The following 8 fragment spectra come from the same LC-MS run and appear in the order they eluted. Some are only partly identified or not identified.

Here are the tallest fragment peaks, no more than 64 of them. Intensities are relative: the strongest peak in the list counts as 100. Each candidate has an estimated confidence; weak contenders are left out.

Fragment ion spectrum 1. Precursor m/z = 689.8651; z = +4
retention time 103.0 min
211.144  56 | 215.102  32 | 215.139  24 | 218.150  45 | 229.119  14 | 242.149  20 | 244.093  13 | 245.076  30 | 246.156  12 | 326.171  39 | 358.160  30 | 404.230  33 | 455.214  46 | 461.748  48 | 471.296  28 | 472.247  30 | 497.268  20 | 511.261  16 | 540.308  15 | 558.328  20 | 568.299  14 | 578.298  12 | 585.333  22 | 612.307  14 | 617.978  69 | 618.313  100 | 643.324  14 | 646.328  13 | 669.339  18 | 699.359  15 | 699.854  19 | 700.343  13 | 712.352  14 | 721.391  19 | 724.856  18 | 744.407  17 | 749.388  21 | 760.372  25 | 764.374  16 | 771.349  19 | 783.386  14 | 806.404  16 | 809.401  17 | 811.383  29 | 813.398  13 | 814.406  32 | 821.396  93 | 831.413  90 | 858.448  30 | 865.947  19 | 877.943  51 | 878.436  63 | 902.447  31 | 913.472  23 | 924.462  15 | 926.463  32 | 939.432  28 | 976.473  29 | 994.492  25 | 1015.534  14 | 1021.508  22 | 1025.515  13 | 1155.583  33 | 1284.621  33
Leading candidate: RGGGNEEAPAPKPN[Deamidated]ALGLIVNDIPEAR
Confidence: 45%
Other contenders: n/a
Annotation:
211.144  56 <unassigned> | 215.102  32 <unassigned> | 215.139  24 <unassigned> | 218.150  45 <unassigned> | 229.119  14 <unassigned> | 242.149  20 <unassigned> | 244.093  13 <unassigned> | 245.076  30 <unassigned> | 246.156  12 <y2> | 326.171  39 <unassigned> | 358.160  30 <unassigned> | 404.230  33 <unassigned> | 455.214  46 <unassigned> | 461.748  48 <unassigned> | 471.296  28 <unassigned> | 472.247  30 <y4> | 497.268  20 <unassigned> | 511.261  16 <unassigned> | 540.308  15 <unassigned> | 558.328  20 <unassigned> | 568.299  14 <y5-NH3> | 578.298  12 <unassigned> | 585.333  22 <y5> | 612.307  14 <unassigned> | 617.978  69 <unassigned> | 618.313  100 <unassigned> | 643.324  14 <unassigned> | 646.328  13 <unassigned> | 669.339  18 <unassigned> | 699.359  15 <unassigned> | 699.854  19 <unassigned> | 700.343  13 <unassigned> | 712.352  14 <unassigned> | 721.391  19 <unassigned> | 724.856  18 <unassigned> | 744.407  17 <unassigned> | 749.388  21 <unassigned> | 760.372  25 <unassigned> | 764.374  16 <unassigned> | 771.349  19 <b8> | 783.386  14 <unassigned> | 806.404  16 <unassigned> | 809.401  17 <b17^2> | 811.383  29 <unassigned> | 813.398  13 <unassigned> | 814.406  32 <y7> | 821.396  93 <unassigned> | 831.413  90 <unassigned> | 858.448  30 <unassigned> | 865.947  19 <b18^2> | 877.943  51 <unassigned> | 878.436  63 <unassigned> | 902.447  31 <unassigned> | 913.472  23 <y8> | 924.462  15 <unassigned> | 926.463  32 <unassigned> | 939.432  28 <b10> | 976.473  29 <unassigned> | 994.492  25 <unassigned> | 1015.534  14 <unassigned> | 1021.508  22 <unassigned> | 1025.515  13 <unassigned> | 1155.583  33 <unassigned> | 1284.621  33 <unassigned>

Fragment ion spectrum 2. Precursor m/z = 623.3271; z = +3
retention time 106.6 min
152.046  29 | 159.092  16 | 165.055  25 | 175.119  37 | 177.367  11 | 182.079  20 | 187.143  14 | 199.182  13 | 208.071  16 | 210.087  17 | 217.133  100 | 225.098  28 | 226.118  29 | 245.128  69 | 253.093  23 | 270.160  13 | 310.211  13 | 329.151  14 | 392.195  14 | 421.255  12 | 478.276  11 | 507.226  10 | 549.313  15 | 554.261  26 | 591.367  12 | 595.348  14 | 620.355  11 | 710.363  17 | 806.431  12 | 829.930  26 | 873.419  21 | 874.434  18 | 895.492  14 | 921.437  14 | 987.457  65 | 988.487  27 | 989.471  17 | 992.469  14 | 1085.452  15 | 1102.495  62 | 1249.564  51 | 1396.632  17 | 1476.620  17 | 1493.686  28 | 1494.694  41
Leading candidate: [Carbamidomethyl]-LLHGIQLDDGEANFLR
Confidence: 20%
Other contenders: LLH[Carbamidomethyl]GIQLDDGEANFLR, 15%
Same sequence; the site is what is uncertain.
Annotation, assuming the first:
152.046  29 <unassigned> | 159.092  16 <unassigned> | 165.055  25 <unassigned> | 175.119  37 <y1> | 177.367  11 <unassigned> | 182.079  20 <unassigned> | 187.143  14 <unassigned> | 199.182  13 <unassigned> | 208.071  16 <unassigned> | 210.087  17 <unassigned> | 217.133  100 <unassigned> | 225.098  28 <unassigned> | 226.118  29 <unassigned> | 245.128  69 <unassigned> | 253.093  23 <unassigned> | 270.160  13 <unassigned> | 310.211  13 <unassigned> | 329.151  14 <unassigned> | 392.195  14 <unassigned> | 421.255  12 <b3> | 478.276  11 <b4> | 507.226  10 <unassigned> | 549.313  15 <y4> | 554.261  26 <unassigned> | 591.367  12 <b5> | 595.348  14 <unassigned> | 620.355  11 <y5> | 710.363  17 <unassigned> | 806.431  12 <y7> | 829.930  26 <unassigned> | 873.419  21 <unassigned> | 874.434  18 <unassigned> | 895.492  14 <unassigned> | 921.437  14 <y8> | 987.457  65 <unassigned> | 988.487  27 <unassigned> | 989.471  17 <unassigned> | 992.469  14 <unassigned> | 1085.452  15 <unassigned> | 1102.495  62 <unassigned> | 1249.564  51 <unassigned> | 1396.632  17 <unassigned> | 1476.620  17 <unassigned> | 1493.686  28 <unassigned> | 1494.694  41 <unassigned>

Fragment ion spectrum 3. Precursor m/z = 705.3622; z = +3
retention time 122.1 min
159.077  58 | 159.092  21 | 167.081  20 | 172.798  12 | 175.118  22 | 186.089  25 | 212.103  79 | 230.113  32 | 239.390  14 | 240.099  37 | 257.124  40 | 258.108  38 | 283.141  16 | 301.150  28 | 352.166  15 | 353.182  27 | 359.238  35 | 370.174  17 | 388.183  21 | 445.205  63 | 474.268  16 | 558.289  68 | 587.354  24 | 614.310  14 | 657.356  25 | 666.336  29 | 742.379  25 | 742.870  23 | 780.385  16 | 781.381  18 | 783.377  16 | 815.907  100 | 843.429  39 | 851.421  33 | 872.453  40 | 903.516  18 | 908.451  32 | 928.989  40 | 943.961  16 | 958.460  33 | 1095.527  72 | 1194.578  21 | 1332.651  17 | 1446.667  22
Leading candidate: EQIIFPEIEYDKIDALR + a sodium ion in place of a proton (+21.982 Da) (site open)
Confidence: 90%
Other contenders: n/a
Annotation:
159.077  58 <unassigned> | 159.092  21 <unassigned> | 167.081  20 <unassigned> | 172.798  12 <unassigned> | 175.118  22 <y1> | 186.089  25 <unassigned> | 212.103  79 <unassigned> | 230.113  32 <a2> | 239.390  14 <unassigned> | 240.099  37 <b2-H2O> | 257.124  40 <unassigned> | 258.108  38 <b2> | 283.141  16 <unassigned> | 301.150  28 <unassigned> | 352.166  15 <unassigned> | 353.182  27 <b3-H2O> | 359.238  35 <y3> | 370.174  17 <unassigned> | 388.183  21 <unassigned> | 445.205  63 <unassigned> | 474.268  16 <y4> | 558.289  68 <unassigned> | 587.354  24 <y5> | 614.310  14 <b5-NH3> | 657.356  25 <unassigned> | 666.336  29 <unassigned> | 742.379  25 <y12^2> | 742.870  23 <unassigned> | 780.385  16 <unassigned> | 781.381  18 <unassigned> | 783.377  16 <unassigned> | 815.907  100 <y13^2> | 843.429  39 <unassigned> | 851.421  33 <unassigned> | 872.453  40 <y14^2> | 903.516  18 <unassigned> | 908.451  32 <unassigned> | 928.989  40 <y15^2> | 943.961  16 <unassigned> | 958.460  33 <unassigned> | 1095.527  72 <unassigned> | 1194.578  21 <unassigned> | 1332.651  17 <unassigned> | 1446.667  22 <unassigned>

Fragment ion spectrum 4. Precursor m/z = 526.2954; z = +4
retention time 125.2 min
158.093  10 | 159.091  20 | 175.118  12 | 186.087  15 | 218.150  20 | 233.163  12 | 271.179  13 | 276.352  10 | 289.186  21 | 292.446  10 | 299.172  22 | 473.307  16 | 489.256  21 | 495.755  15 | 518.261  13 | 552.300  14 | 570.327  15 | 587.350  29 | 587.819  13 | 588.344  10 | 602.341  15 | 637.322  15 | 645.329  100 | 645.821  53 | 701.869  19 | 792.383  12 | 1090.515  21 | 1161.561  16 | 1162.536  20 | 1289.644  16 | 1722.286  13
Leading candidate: KAALDAH[Carbamidomethyl]PELADLLNALAAK
Confidence: 40%
Other contenders: K[Carbamidomethyl]AALDAHPELADLLNALAAK, 15%; [Carbamidomethyl]-KAALDAHPELADLLNALAAK, 5%; KAALDAHPE[Carbamidomethyl]LADLLNALAAK, 5%
Same sequence; the site is what is uncertain.
Annotation, assuming the first:
158.093  10 <int NA-CO> | 159.091  20 <unassigned> | 175.118  12 <unassigned> | 186.087  15 <int NA> | 218.150  20 <y2> | 233.163  12 <unassigned> | 271.179  13 <b3> | 276.352  10 <unassigned> | 289.186  21 <y3> | 292.446  10 <unassigned> | 299.172  22 <int LNA> | 473.307  16 <y5> | 489.256  21 <unassigned> | 495.755  15 <b9^2> | 518.261  13 <unassigned> | 552.300  14 <b10^2> | 570.327  15 <b6> | 587.350  29 <y6> | 587.819  13 <b11^2> | 588.344  10 <unassigned> | 602.341  15 <unassigned> | 637.322  15 <unassigned> | 645.329  100 <b12^2> | 645.821  53 <unassigned> | 701.869  19 <b13^2> | 792.383  12 <unassigned> | 1090.515  21 <unassigned> | 1161.561  16 <unassigned> | 1162.536  20 <unassigned> | 1289.644  16 <b12> | 1722.286  13 <unassigned>

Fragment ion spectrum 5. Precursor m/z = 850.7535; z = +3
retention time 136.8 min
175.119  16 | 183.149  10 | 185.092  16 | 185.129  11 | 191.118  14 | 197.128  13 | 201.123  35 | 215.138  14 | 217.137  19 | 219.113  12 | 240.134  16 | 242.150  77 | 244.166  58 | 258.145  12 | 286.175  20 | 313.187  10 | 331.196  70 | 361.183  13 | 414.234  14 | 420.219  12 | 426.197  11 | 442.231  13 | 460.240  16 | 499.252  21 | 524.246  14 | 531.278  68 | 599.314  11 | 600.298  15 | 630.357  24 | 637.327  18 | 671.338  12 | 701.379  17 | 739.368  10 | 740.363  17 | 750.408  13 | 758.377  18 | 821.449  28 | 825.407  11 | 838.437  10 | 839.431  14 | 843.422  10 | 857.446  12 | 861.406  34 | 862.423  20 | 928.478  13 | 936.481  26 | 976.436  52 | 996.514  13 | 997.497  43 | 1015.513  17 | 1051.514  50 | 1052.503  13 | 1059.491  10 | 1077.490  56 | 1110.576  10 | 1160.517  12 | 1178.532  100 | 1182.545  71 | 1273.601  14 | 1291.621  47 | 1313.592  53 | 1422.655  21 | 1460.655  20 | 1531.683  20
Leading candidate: TALQN[Deamidated]AASVASLMLTTDC[Carbamidomethyl]AVAESPK
Confidence: 90%
Other contenders: n/a
Matched intensity: 65%; Backbone bonds with an ion: 20 of 24
Annotation:
175.119  16 <unassigned> | 183.149  10 <unassigned> | 185.092  16 <int SP> | 185.129  11 <int AL> | 191.118  14 <unassigned> | 197.128  13 <int LT-H2O> | 201.123  35 <int SL> | 215.138  14 <int LT> | 217.137  19 <unassigned> | 219.113  12 <unassigned> | 240.134  16 <int ASV-H2O> | 242.150  77 <int LQ> | 244.166  58 <y2> | 258.145  12 <int ASV> | 286.175  20 <b3> | 313.187  10 <y3-H2O> | 331.196  70 <y3> | 361.183  13 <unassigned> | 414.234  14 <b4> | 420.219  12 <unassigned> | 426.197  11 <unassigned> | 442.231  13 <y4-H2O> | 460.240  16 <y4> | 499.252  21 <unassigned> | 524.246  14 <unassigned> | 531.278  68 <y5> | 599.314  11 <unassigned> | 600.298  15 <b6> | 630.357  24 <y6> | 637.327  18 <unassigned> | 671.338  12 <b7> | 701.379  17 <y7> | 739.368  10 <unassigned> | 740.363  17 <b8-H2O> | 750.408  13 <unassigned> | 758.377  18 <b8> | 821.449  28 <unassigned> | 825.407  11 <unassigned> | 838.437  10 <unassigned> | 839.431  14 <b9-H2O> | 843.422  10 <unassigned> | 857.446  12 <b9> | 861.406  34 <y8> | 862.423  20 <unassigned> | 928.478  13 <b10> | 936.481  26 <unassigned> | 976.436  52 <y9> | 996.514  13 <unassigned> | 997.497  43 <b11-H2O> | 1015.513  17 <b11> | 1051.514  50 <unassigned> | 1052.503  13 <unassigned> | 1059.491  10 <y10-H2O> | 1077.490  56 <y10> | 1110.576  10 <b12-H2O> | 1160.517  12 <y11-H2O> | 1178.532  100 <y11> | 1182.545  71 <unassigned> | 1273.601  14 <y12-H2O> | 1291.621  47 <y12> | 1313.592  53 <unassigned> | 1422.655  21 <y13> | 1460.655  20 <unassigned> | 1531.683  20 <unassigned>

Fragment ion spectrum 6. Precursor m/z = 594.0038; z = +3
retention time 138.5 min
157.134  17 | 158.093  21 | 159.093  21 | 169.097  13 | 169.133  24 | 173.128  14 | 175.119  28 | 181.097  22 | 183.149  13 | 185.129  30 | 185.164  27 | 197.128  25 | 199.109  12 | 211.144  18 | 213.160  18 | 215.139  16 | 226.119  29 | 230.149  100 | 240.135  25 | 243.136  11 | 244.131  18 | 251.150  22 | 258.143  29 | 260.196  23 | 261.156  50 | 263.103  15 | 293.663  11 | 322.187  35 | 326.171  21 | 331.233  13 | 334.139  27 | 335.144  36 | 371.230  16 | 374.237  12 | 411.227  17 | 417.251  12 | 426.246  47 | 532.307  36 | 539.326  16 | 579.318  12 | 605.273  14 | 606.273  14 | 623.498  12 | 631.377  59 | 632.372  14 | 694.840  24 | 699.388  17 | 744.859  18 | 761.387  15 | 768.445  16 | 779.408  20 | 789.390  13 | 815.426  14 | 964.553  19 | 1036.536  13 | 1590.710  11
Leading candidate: [Carbamidomethyl]-TVLAHLENTIVSALNK
Confidence: 75%
Other contenders: n/a
Annotation:
157.134  17 <unassigned> | 158.093  21 <unassigned> | 159.093  21 <unassigned> | 169.097  13 <unassigned> | 169.133  24 <unassigned> | 173.128  14 <unassigned> | 175.119  28 <unassigned> | 181.097  22 <unassigned> | 183.149  13 <unassigned> | 185.129  30 <unassigned> | 185.164  27 <unassigned> | 197.128  25 <unassigned> | 199.109  12 <unassigned> | 211.144  18 <unassigned> | 213.160  18 <unassigned> | 215.139  16 <unassigned> | 226.119  29 <unassigned> | 230.149  100 <a2> | 240.135  25 <b2-H2O> | 243.136  11 <unassigned> | 244.131  18 <y2-NH3> | 251.150  22 <unassigned> | 258.143  29 <b2> | 260.196  23 <unassigned> | 261.156  50 <y2> | 263.103  15 <unassigned> | 293.663  11 <unassigned> | 322.187  35 <int LAH> | 326.171  21 <unassigned> | 331.233  13 <unassigned> | 334.139  27 <unassigned> | 335.144  36 <unassigned> | 371.230  16 <b3> | 374.237  12 <y3> | 411.227  17 <b7^2> | 417.251  12 <unassigned> | 426.246  47 <unassigned> | 532.307  36 <y5> | 539.326  16 <unassigned> | 579.318  12 <b5> | 605.273  14 <unassigned> | 606.273  14 <unassigned> | 623.498  12 <unassigned> | 631.377  59 <y6> | 632.372  14 <unassigned> | 694.840  24 <unassigned> | 699.388  17 <unassigned> | 744.859  18 <unassigned> | 761.387  15 <unassigned> | 768.445  16 <unassigned> | 779.408  20 <unassigned> | 789.390  13 <unassigned> | 815.426  14 <unassigned> | 964.553  19 <unassigned> | 1036.536  13 <b9> | 1590.710  11 <unassigned>

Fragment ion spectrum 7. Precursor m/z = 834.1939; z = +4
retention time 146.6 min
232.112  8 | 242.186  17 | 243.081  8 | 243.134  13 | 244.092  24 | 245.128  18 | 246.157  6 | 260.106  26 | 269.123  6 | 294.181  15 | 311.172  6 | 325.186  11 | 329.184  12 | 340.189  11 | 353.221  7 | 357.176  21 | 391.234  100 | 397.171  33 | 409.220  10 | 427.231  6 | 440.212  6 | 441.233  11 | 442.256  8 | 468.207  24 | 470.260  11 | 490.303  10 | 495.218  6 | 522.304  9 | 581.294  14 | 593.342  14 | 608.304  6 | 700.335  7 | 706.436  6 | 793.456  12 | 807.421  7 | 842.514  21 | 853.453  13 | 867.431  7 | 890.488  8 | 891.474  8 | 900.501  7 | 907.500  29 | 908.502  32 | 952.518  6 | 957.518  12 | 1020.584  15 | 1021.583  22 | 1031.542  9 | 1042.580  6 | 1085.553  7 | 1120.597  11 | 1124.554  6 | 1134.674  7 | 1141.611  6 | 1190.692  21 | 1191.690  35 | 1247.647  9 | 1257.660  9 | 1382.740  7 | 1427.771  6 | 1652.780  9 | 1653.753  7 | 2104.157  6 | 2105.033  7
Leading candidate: ELN[Deamidated]GAILKPVQGAEGLEWGLHYDPALAVPFK
Confidence: 90%
Other contenders: n/a
Matched intensity: 40%; Backbone bonds with an ion: 11 of 30
Annotation:
232.112  8 <unassigned> | 242.186  17 <unassigned> | 243.081  8 <unassigned> | 243.134  13 <b2> | 244.092  24 <int N[Deamidated]GA> | 245.128  18 <unassigned> | 246.157  6 <unassigned> | 260.106  26 <unassigned> | 269.123  6 <unassigned> | 294.181  15 <y2> | 311.172  6 <unassigned> | 325.186  11 <int PVQ> | 329.184  12 <unassigned> | 340.189  11 <unassigned> | 353.221  7 <int PALA> | 357.176  21 <int LN[Deamidated]GA> | 391.234  100 <y3> | 397.171  33 <b4-H2O> | 409.220  10 <unassigned> | 427.231  6 <unassigned> | 440.212  6 <unassigned> | 441.233  11 <unassigned> | 442.256  8 <unassigned> | 468.207  24 <b5-H2O> | 470.260  11 <unassigned> | 490.303  10 <y4> | 495.218  6 <unassigned> | 522.304  9 <unassigned> | 581.294  14 <b6-H2O> | 593.342  14 <unassigned> | 608.304  6 <unassigned> | 700.335  7 <unassigned> | 706.436  6 <unassigned> | 793.456  12 <unassigned> | 807.421  7 <y14^2> | 842.514  21 <y8> | 853.453  13 <unassigned> | 867.431  7 <unassigned> | 890.488  8 <unassigned> | 891.474  8 <unassigned> | 900.501  7 <unassigned> | 907.500  29 <unassigned> | 908.502  32 <unassigned> | 952.518  6 <unassigned> | 957.518  12 <unassigned> | 1020.584  15 <unassigned> | 1021.583  22 <unassigned> | 1031.542  9 <unassigned> | 1042.580  6 <unassigned> | 1085.553  7 <y20^2> | 1120.597  11 <y10> | 1124.554  6 <unassigned> | 1134.674  7 <unassigned> | 1141.611  6 <unassigned> | 1190.692  21 <unassigned> | 1191.690  35 <unassigned> | 1247.647  9 <y23^2> | 1257.660  9 <y11> | 1382.740  7 <unassigned> | 1427.771  6 <y13> | 1652.780  9 <unassigned> | 1653.753  7 <unassigned> | 2104.157  6 <unassigned> | 2105.033  7 <unassigned>

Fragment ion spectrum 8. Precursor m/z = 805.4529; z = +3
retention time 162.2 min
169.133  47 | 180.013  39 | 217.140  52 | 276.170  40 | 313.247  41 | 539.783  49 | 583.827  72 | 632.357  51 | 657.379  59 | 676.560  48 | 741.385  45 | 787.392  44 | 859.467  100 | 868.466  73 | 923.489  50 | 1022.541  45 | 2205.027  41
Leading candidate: [Carbamidomethyl]-LMLKNPNVQAILVNIFGGIM[Oxidation]R
Confidence: 30%
Other contenders: LMLK[Carbamidomethyl]NPNVQAILVNIFGGIM[Oxidation]R, 10%
Same sequence; the site is what is uncertain.
Annotation, assuming the first:
169.133  47 <unassigned> | 180.013  39 <unassigned> | 217.140  52 <unassigned> | 276.170  40 <unassigned> | 313.247  41 <unassigned> | 539.783  49 <b9-NH3^2> | 583.827  72 <b10^2> | 632.357  51 <y6-CH4SO> | 657.379  59 <b5> | 676.560  48 <unassigned> | 741.385  45 <unassigned> | 787.392  44 <unassigned> | 859.467  100 <unassigned> | 868.466  73 <b7> | 923.489  50 <y8> | 1022.541  45 <y9> | 2205.027  41 <unassigned>

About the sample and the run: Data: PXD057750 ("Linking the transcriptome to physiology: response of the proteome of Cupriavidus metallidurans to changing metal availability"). The sample comes from Cupriavidus metallidurans CH34. Experimental condition: medium: Tris-buffered mineral salt medium with sodium gluconate. Digestion enzyme: trypsin. Peptides were fragmented with HCD and the spectra were recorded on Orbitrap Exploris 480.